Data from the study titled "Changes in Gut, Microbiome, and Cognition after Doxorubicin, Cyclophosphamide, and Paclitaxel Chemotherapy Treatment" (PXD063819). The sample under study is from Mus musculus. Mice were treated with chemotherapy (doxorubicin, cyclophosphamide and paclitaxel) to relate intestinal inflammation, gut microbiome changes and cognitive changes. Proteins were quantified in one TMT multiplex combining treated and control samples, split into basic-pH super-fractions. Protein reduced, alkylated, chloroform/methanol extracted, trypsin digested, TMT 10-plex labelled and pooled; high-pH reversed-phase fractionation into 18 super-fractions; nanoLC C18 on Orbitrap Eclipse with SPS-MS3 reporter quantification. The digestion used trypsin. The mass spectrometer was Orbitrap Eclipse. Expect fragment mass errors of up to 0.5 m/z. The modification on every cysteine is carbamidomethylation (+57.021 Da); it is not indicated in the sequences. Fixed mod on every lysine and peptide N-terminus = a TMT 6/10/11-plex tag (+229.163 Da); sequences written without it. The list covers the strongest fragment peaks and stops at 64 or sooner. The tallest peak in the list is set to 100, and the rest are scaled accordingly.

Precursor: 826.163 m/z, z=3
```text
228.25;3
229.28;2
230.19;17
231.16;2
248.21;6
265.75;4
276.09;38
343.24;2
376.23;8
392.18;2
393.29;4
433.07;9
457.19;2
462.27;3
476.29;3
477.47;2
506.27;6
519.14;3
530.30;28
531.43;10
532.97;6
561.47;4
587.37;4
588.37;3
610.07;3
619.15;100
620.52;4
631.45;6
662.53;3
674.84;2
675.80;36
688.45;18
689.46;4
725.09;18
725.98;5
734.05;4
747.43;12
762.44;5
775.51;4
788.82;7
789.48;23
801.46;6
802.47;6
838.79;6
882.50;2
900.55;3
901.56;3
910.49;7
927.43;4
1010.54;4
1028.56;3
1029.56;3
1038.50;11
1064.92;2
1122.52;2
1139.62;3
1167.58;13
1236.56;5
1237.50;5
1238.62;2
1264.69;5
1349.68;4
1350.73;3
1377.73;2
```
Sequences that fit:
1. KYNSLGDLVQVLGTPGK (confidence 99%)
Modified residues: only the fixed ones
Formula: C104[13C]12H193N24[15N]3O31
Matched intensity: 54%
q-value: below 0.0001
Observed mass: 2475.467 Da
Residues the ladder does not order: Y2-S4, L5-D7, P15-G16
Marked peaks: 619.15 (b7++) | 675.80 (b8++) | 530.30 (y3) | 688.45 (y5) | 725.09 (b9++) | 531.43 (y3 13C) | 433.07 (b3++ or y2) | 376.23 (y1) | 788.82 (b10++) | 631.45 (y4) | 801.46 (y6) | 1236.56 (b7) | 1349.68 (b8) | 689.46 (y5 13C) | 265.75 (y3++) | 1010.54 (y8-H2O) | 587.37 (b1) | 1350.73 (b8 13C) | 476.29 (b4++) | 900.55 (y7) | 1028.56 (y8) | 882.50 (y7-H2O)